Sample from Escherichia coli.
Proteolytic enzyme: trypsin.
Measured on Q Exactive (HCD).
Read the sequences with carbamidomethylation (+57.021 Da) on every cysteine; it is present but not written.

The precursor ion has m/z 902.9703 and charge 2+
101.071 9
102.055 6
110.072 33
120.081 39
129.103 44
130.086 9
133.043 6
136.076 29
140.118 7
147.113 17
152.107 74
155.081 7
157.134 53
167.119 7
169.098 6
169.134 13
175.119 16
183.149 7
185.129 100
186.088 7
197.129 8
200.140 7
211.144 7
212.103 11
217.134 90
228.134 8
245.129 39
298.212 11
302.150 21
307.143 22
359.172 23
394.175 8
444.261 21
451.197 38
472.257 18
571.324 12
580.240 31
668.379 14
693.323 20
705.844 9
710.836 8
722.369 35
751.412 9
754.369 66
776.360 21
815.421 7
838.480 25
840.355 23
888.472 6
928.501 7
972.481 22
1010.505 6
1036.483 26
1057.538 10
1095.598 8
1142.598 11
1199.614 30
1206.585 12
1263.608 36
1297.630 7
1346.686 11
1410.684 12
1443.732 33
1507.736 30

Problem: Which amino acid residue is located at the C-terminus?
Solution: Lysine [K].

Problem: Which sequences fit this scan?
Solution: ALIPFGGIK[+68.0262]M[+15.9949]IEGSCK, very high

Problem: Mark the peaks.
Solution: immonium E 102.055; immonium F 120.081; y1-H2O 129.103; y1-NH3 130.086; immonium C(cam) 133.043; y1 147.113; a2 157.134; b2-H2O 167.119; int IP-CO 183.149; b2 185.129; int IP 211.144; int PF-CO 217.134; int GGI 228.134; int PF 245.129; b3 298.212; int PFG 302.150; y2 307.143; int PFGG 359.172; y3 394.175; y4 451.197; int PFGGI 472.257; y5 580.240; int PFGGIK[+68.0262] 668.379; y6 693.323; y12++ 705.844; y13-CH4SO++ 722.369; y13++ 754.369; y7-CH4SO 776.360; y7 840.355; y8-CH4SO 972.481; y8 1036.483; b10-NH3 1095.598; y11-CH4SO 1199.614; y10 1206.585; y11 1263.608; y12-CH4SO 1346.686; y12 1410.684; y13-CH4SO 1443.732; y13 1507.736